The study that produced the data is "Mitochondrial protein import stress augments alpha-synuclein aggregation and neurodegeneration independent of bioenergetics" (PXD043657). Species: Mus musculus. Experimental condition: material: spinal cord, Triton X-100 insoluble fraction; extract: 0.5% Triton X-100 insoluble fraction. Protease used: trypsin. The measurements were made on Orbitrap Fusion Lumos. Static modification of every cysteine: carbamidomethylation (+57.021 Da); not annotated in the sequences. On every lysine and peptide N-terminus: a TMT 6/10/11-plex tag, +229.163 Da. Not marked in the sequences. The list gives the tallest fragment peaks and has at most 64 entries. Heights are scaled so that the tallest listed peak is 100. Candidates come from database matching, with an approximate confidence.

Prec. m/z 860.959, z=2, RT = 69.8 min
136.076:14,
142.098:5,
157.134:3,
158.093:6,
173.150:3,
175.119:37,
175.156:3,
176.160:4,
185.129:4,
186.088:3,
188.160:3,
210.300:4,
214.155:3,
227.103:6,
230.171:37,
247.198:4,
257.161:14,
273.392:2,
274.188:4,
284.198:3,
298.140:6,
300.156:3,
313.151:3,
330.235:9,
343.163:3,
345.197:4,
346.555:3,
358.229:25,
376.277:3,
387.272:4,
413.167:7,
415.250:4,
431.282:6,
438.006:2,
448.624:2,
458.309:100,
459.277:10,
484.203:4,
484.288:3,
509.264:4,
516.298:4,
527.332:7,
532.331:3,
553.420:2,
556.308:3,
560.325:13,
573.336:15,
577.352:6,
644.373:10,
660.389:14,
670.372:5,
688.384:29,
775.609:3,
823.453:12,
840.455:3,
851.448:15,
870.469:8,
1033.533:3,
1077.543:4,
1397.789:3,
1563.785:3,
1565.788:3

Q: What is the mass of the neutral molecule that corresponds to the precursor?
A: Using (m/z − 1.00728) × 2, the mass is 1719.903 Da.

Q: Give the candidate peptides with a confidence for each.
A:
- QTTQYPEAN(+0.98)ALVR	very high

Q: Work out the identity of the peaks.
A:
- y1, 175.12
- y2, 274.19
- y3, 387.27
- y4, 458.31
- y5, 573.34
- y6, 644.37
- y8, 870.47
- y9, 1033.53
- b1, 358.23
- b2, 459.28
- b3, 560.33
- b4, 688.38
- b5, 851.45
- b7, 1077.54
- y1-NH3, 158.09
- y2-NH3, 257.16
- y5-NH3, 556.31
- b4-H2O, 670.37
- a1, 330.24
- a2, 431.28
- a3, 532.33
- a4, 660.39
- a5, 823.45
- internal-AL-CO, 157.13
- internal-AL, 185.13
- internal-PE, 227.10
- internal-ALV, 284.20
- internal-PEA, 298.14
- internal-N(+0.98)AL, 300.16
- internal-PEAN(+0.98), 413.17
- internal-PEAN(+0.98)A, 484.20
- imm Y, 136.08
- intact tag, 230.17

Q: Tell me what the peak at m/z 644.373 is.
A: At m/z 644.373 the ion is y6, which denotes the last 6 residues (ANALVR), charge 1+.

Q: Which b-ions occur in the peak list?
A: b1, b2, b3, b4, b5 and b7.

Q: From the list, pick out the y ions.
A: y1, y2, y3, y4, y5, y6, y8 and y9.

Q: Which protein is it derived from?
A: Complement C1q subcomponent subunit C (C1qc, Q02105), residues 128 to 140 (other genes whose proteins hold it: 1).